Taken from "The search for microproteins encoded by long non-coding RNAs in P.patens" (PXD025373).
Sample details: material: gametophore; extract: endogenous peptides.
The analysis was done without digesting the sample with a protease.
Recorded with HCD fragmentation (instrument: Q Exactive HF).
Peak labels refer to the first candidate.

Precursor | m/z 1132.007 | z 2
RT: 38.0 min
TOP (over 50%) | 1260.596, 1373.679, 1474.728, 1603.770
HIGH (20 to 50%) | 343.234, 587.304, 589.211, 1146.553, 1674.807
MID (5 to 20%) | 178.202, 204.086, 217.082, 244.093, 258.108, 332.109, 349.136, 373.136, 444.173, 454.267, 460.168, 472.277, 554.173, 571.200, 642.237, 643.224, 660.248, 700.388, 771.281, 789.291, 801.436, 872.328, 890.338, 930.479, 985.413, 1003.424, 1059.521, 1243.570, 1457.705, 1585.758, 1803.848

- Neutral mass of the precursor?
  Result 2261.999 Da; calc: (m/z − 1.00728) × 2.

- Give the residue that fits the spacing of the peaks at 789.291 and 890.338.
  The peaks are 101.047 apart, matching threonine (T) with residue mass 101.048.

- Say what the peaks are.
  343.234 -> y3 | 472.277 -> y4 | 587.304 -> y5 | 700.388 -> y6 | 801.436 -> y7 | 930.479 -> y8 | 1059.521 -> y9 | 1146.553 -> y10 | 1260.596 -> y11 | 1373.679 -> y12 | 1474.728 -> y13 | 1603.770 -> y14 | 1674.807 -> y15 | 1803.848 -> y16 | 217.082 -> b2 | 332.109 -> b3 | 460.168 -> b4 | 589.211 -> b5 | 660.248 -> b6 | 789.291 -> b7 | 890.338 -> b8 | 1003.424 -> b9 | 454.267 -> y4-H2O | 1243.570 -> y11-NH3 | 1457.705 -> y13-NH3 | 1585.758 -> y14-H2O | 571.200 -> b5-H2O | 642.237 -> b6-H2O | 643.224 -> b6-NH3 | 771.281 -> b7-H2O | 872.328 -> b8-H2O | 985.413 -> b9-H2O | 244.093 -> int. DQ | 258.108 -> int. QE | 373.136 -> int. EDQ | 444.173 -> int. DQEA

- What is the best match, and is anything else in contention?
  SEDQEAETLNSEETIDEPVK (0.99)